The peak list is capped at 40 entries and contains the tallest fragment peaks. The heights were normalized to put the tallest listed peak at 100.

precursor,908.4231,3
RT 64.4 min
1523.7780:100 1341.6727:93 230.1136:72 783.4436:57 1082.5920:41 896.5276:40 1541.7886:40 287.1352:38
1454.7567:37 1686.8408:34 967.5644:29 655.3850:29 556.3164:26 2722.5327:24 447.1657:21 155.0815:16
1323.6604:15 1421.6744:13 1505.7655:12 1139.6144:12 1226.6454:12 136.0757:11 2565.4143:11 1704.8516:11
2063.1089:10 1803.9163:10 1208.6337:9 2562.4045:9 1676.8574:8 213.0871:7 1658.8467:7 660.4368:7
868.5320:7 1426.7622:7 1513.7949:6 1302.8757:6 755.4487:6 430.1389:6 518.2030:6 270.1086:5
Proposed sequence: [TMTpro]-GGHVQLADGSDLSYVEDGTAC[Carbamidomethyl]GPN 0.99
Elemental formula: C107[13C]7H176N30[15N]2O43S
Calculated monoisotopic mass: 2722.2465 Da
Error: +0.3 ppm
Matched intensity: 89%
Bond coverage: 17 of 23
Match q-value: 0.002
Protein's organism: Rattus norvegicus
Neutral mass: 2722.247 Da
Order taken from the database: G1-H3, E16-T19, P23-N24
Annotated peaks: 136.0757 immonium Y | 155.0815 internal GP | 213.0871 y2-NH3 | 230.1136 y2 | 270.1086 y3-NH3 | 287.1352 y3 | 430.1389 y4-NH3 | 447.1657 y4 | 518.2030 y5 | 556.3164 b3 | 655.3850 b4 | 755.4487 a5 | 783.4436 b5 | 868.5320 a6 | 896.5276 b6 | 967.5644 b7 | 1082.5920 b8 | 1139.6144 b9 | 1208.6337 b10-H2O | 1226.6454 b10 | 1323.6604 b11-H2O | 1341.6727 b11 | 1426.7622 a12 | 1454.7567 b12 | 1513.7949 a13 | 1523.7780 b13-H2O | 1541.7886 b13 | 1676.8574 a14 | 1686.8408 b14-H2O | 1704.8516 b14 | 1803.9163 b15

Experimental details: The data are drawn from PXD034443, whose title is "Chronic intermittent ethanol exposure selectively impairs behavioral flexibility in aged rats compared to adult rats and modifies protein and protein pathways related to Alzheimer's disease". Species of origin: Rattus norvegicus. Sample details: material: hippocampus; time: aged (70 weeks old at start); tmt mix: ethanol gavage and water gavage rats; fraction: 9. Digestion was done with trypsin. MS/MS acquired on Q Exactive HF.